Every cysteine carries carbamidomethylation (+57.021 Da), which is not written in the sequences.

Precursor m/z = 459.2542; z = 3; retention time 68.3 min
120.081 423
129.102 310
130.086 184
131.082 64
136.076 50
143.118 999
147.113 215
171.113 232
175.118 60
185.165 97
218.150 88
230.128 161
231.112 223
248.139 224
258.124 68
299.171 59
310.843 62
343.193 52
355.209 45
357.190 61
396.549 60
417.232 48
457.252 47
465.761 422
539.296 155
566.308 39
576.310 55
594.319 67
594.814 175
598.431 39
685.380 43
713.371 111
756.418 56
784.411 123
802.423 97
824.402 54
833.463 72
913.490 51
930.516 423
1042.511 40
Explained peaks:
* 147.113 = y1 +K
* 218.150 = y2 +A
* 576.310 = y5 +PNF
* 833.463 = y7 +TR
* 417.232 = y7^2
* 930.516 = y8 +P
* 465.761 = y8^2
* 539.296 = y9^2 +F
* 171.113 = b2 +GL
* 299.171 = b3 +Q
* 129.102 = y1-H2O
* 130.086 = y1-NH3
* 913.490 = y8-NH3
* 457.252 = y8-NH3^2
* 594.319 = y10-H2O^2
* 594.814 = y10-NH3^2
* 143.118 = a2
* 355.209 = internal-PTR
* 566.308 = internal-PTRPN
* 713.371 = internal-PTRPNF
* 120.081 = imm F
Best candidate: GLQFPTRPNFAK [very high]
Modified residues: none | Molecular formula: C64H98N18O16 | Monoisotopic mass: 1374.7408 Da | Error: -0.0 ppm | Matched intensity: 72% | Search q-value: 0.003 | Measured neutral mass: 1374.741 Da

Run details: Biological source: Tenebrio molitor. Sample details: material: ovary; time: 1 days post-eclosion. Cleavage enzyme: trypsin. The spectra come from Q Exactive HF, and fragmentation was by HCD.